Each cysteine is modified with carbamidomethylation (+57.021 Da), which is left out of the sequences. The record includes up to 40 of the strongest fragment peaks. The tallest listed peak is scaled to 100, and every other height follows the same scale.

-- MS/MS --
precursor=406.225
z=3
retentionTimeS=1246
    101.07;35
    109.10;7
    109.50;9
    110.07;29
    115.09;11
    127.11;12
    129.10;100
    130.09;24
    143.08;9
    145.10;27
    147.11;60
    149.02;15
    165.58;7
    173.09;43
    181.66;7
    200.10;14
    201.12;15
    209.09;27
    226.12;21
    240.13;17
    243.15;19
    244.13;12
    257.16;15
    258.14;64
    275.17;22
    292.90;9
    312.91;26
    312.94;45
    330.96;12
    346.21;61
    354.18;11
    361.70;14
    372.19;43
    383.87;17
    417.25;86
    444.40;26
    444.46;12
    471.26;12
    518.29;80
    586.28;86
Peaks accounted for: y1 = 147.11, y2 = 275.17, y3 = 346.21, y4 = 417.25, y5 = 518.29, b2 = 243.15, b3 = 372.19, b4 = 471.26, b5 = 586.28, y1-H2O = 129.10, y1-NH3 = 130.09, y2-H2O = 257.16, y2-NH3 = 258.14, b2-NH3 = 226.12, b3-H2O = 354.18, internal-AA-CO = 115.09, internal-AA = 143.08, internal-TA-CO = 145.10, internal-TA = 173.09, internal-AQ = 200.10, internal-TAA = 244.13, immonium Q = 101.07
Best hit: NKEVDITAAQK [99%]
Modifications: none | Molecular formula: C51H89N15O19 | Monoisotopic mass: 1215.6459 Da | Share of listed intensity explained: 74% | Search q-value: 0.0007 | Source protein: Peptidyl-prolyl cis-trans isomerase (HMPREF9195_00806, A0AA87TFA8) | Order not fixed by the main ion series: N1-K2

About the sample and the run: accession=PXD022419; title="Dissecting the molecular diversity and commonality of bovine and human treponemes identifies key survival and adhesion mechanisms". The sample: material: cell pellet. Cleavage enzyme: trypsin. Instrument | Q Exactive.